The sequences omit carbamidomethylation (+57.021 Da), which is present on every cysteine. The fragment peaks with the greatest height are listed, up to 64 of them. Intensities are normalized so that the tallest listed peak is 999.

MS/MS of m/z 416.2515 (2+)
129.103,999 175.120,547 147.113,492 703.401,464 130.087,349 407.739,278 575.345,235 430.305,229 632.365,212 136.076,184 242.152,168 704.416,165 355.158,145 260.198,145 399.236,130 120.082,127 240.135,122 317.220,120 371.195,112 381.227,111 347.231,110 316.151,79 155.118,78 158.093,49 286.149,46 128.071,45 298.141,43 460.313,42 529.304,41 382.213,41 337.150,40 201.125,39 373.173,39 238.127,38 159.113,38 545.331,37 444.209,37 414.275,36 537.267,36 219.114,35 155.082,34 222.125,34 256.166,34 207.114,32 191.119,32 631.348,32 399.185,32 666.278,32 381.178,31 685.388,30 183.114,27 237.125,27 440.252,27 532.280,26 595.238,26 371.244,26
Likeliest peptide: KASDLGLK (confidence 99%)
Modified residues: none
Chemical formula: C36H66N10O12
Monoisotopic mass: 830.4862 Da
Precursor error: +2.7 ppm
Backbone bonds with an ion: 7 of 7
Fragment annotation:
y1-H2O	129.103
y1	147.113
y7	703.401
y1-NH3	130.087
parent-NH3++	407.739
y4	430.305
y6	632.365
y2	260.198
y3	317.220
internal SDL	316.151
internal SDL-H2O	298.141
internal SDLG	373.173
y5	545.331
b7	685.388
b2-NH3	183.114

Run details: The analysed material came from Arabidopsis thaliana. Sample conditions: strain: Col-0; genotype: wild type; material: seedlings (cotyledons); treatment: none (no lincomycin); time: 6 days after sowing; extract: soluble protein fraction. Proteolysis was carried out with trypsin. Instrument used: Q Exactive.